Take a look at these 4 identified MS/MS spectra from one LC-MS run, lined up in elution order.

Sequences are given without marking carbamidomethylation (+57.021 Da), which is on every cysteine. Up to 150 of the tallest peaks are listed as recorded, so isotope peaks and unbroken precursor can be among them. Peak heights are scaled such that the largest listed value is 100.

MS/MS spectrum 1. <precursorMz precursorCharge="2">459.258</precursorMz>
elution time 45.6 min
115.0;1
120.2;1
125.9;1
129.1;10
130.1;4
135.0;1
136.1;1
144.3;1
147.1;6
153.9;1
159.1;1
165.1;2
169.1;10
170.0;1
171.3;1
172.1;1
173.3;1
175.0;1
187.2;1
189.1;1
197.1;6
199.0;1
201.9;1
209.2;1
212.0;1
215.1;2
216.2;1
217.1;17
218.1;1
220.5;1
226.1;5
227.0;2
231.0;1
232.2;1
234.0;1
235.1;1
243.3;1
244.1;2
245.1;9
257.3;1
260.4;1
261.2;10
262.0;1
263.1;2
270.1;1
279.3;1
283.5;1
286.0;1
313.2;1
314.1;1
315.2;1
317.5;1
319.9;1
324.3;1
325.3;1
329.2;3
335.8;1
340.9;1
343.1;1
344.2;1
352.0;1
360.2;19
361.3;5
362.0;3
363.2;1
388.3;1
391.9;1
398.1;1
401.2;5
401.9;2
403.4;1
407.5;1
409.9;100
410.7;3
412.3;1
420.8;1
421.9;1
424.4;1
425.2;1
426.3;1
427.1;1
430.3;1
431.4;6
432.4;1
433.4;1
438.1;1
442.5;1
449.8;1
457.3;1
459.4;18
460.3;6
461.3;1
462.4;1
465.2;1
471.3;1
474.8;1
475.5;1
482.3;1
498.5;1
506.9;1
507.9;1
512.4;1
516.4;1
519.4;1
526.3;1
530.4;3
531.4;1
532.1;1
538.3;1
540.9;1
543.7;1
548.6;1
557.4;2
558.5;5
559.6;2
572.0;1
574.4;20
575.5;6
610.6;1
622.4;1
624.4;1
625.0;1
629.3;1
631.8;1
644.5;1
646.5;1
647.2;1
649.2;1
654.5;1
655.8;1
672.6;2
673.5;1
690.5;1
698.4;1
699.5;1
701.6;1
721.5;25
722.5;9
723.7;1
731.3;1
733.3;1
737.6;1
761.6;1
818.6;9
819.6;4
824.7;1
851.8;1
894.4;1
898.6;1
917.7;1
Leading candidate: VPFDVVNK - high, 99%
Identified fragments: 147.1 (y1); 261.2 (y2); 360.2 (y3); 574.4 (y5); 721.5 (y6); 818.6 (y7); 409.9 (y7 2+); 197.1 (b2); 558.5 (b5); 129.1 (y1-H2O); 244.1 (y2-NH3); 169.1 (a2); 431.4 (a4); 530.4 (a5); 559.6 (b5 M+1); 575.5 (y5 M+1); 722.5 (y6 M+1); 819.6 (y7 M+1)

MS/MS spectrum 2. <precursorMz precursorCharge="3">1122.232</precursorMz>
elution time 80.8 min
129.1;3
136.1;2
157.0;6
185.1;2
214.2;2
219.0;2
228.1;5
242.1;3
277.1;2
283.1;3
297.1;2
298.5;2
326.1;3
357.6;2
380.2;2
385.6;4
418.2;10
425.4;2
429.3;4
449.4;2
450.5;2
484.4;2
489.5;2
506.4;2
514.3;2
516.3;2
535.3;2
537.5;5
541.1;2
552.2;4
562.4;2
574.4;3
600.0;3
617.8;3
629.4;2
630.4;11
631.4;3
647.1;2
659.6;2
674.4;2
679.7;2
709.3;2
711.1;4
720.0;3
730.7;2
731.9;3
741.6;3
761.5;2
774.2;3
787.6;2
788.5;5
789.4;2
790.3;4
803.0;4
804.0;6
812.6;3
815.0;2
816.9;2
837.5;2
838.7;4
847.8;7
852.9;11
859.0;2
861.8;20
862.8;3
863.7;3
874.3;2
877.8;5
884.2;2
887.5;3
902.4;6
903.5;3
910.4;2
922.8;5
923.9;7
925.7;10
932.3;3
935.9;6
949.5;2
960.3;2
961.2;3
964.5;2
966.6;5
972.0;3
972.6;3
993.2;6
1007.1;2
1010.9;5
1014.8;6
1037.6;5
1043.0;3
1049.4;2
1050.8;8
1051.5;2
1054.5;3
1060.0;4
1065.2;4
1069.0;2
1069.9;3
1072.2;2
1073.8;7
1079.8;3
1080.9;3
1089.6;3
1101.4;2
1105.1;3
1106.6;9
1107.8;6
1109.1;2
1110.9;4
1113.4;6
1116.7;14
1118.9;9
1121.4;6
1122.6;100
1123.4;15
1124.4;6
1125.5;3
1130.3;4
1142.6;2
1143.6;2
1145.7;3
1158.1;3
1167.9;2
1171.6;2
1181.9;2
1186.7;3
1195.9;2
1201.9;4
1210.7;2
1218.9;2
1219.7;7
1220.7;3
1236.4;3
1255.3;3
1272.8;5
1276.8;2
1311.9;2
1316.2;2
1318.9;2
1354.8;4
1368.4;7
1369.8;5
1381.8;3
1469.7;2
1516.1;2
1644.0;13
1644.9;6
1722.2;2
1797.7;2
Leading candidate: ALIDDTGKHVPYAGPSVPVEVLGFNGTPDAGDR - fairly high, 90%
Identified fragments: 418.2 (y4); 630.4 (y6); 788.5 (y8); 902.4 (y9); 1049.4 (y10); 1106.6 (y11); 1219.7 (y12); 1318.9 (y13); 1644.0 (y16); 1158.1 (y23 2+); 298.5 (b3); 629.4 (b6); 1050.8 (b10); 574.4 (b11 2+); 1381.8 (b13); 720.0 (b14 2+); 861.8 (b17 2+); 910.4 (b18 2+); 1073.8 (b21 2+); 1130.3 (b22 2+); 1368.4 (b27 2+); 1089.6 (y11-NH3); 136.1 (immonium Y); 631.4 (y6 M+1); 789.4 (y8 M+1); 903.5 (y9 M+1); 1107.8 (y11 M+1); 1220.7 (y12 M+1); 1644.9 (y16 M+1)

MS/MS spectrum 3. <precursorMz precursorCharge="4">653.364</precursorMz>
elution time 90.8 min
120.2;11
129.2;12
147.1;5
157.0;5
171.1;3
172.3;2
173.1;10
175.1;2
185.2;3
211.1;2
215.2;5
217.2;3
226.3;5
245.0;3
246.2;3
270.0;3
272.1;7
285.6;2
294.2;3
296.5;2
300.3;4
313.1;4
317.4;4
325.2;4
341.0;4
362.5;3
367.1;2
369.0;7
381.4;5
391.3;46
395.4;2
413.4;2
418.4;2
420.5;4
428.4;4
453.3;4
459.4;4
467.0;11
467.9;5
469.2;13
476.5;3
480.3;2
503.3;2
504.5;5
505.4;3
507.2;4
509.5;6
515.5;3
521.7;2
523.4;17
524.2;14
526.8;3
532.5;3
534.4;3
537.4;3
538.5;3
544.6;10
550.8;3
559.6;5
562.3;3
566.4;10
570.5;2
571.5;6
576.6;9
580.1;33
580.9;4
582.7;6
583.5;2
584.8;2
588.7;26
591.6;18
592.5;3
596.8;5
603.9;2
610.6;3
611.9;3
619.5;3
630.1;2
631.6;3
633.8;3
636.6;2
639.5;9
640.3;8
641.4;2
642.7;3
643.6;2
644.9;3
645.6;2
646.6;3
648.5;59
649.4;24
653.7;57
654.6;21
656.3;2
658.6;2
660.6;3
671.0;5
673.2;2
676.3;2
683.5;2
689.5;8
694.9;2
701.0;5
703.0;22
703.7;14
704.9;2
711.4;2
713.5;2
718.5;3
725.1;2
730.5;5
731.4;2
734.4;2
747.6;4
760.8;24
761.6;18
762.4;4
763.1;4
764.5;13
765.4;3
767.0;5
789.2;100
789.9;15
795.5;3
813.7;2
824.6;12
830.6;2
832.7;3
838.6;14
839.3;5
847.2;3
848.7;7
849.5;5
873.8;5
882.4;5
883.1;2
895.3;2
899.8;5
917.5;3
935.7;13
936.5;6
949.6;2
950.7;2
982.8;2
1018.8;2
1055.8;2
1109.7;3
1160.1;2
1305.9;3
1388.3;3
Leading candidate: KAIDAAGHPALLFVDGVSSIGSLPFK - high, 99%
Identified fragments: 294.2 (y2); 391.3 (y3); 504.5 (y4); 591.6 (y5); 648.5 (y6); 761.6 (y7); 935.7 (y9); 428.4 (b4); 764.5 (b8); 467.0 (b10 2+); 523.4 (b11 2+); 580.1 (b12 2+); 703.0 (b14 2+); 469.2 (b14 3+); 760.8 (b15 2+); 789.2 (b16 2+); 838.6 (b17 2+); 588.7 (b18 3+); 129.2 (y1-H2O); 120.2 (immonium F); 592.5 (y5 M+1); 649.4 (y6 M+1); 762.4 (y7 M+1); 765.4 (b8 M+1)

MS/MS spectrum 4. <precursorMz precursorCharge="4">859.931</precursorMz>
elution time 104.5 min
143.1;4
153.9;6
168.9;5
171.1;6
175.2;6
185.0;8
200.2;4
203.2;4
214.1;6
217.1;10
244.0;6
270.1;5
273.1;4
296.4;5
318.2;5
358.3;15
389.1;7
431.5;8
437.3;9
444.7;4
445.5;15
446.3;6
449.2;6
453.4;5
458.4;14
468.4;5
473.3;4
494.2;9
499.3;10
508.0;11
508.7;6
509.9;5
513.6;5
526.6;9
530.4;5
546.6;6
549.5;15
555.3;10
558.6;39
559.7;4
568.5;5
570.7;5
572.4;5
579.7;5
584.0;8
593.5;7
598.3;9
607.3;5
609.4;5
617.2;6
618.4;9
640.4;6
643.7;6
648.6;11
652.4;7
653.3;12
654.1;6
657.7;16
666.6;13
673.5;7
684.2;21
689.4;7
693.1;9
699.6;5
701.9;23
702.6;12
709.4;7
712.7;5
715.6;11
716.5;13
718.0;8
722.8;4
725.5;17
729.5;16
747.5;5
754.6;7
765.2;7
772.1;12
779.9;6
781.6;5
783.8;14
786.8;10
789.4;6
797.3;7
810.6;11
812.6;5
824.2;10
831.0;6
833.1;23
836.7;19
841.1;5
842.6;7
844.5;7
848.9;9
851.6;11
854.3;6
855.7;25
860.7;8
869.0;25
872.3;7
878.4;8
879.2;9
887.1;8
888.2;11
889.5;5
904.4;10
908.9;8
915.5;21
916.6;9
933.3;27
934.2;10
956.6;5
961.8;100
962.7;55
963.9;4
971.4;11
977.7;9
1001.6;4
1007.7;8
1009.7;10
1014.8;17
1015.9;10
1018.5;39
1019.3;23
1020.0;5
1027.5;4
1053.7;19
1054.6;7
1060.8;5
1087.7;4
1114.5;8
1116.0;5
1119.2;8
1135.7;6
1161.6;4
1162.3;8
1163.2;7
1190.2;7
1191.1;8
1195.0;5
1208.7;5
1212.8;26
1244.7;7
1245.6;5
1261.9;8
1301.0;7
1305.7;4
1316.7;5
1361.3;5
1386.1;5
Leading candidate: RLESGGEGEVTSEAIGEAVMEGLKGLDDVAYVR - high, 99%
Identified fragments: 175.2 (y1); 437.3 (y3); 1007.7 (y9); 1135.7 (y10); 1305.7 (y12); 718.0 (y13 2+); 783.8 (y14 2+); 833.1 (y15 2+); 933.3 (y17 2+); 961.8 (y18 2+); 1018.5 (y19 2+); 1053.7 (y20 2+); 1261.9 (y24 2+); 729.5 (b7); 915.5 (b9); 1014.8 (b10); 508.0 (b10 2+); 558.6 (b11 2+); 666.6 (b13 2+); 701.9 (b14 2+); 851.6 (b17 2+); 887.1 (b18 2+); 458.4 (b9 2+ or a4); 855.7 (precursor-H2O 4+); 916.6 (b9 M+1); 1015.9 (b10 M+1)

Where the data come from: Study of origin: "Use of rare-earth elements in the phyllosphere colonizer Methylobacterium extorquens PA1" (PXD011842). Sample: Methylorubrum extorquens PA1. Sample conditions: strain: PA1; material: bacterial cells. The digesting enzyme was trypsin. The instrument in this experiment was Orbitrap Fusion; ions were fragmented by HCD. Fragment tolerance: 0.5 m/z.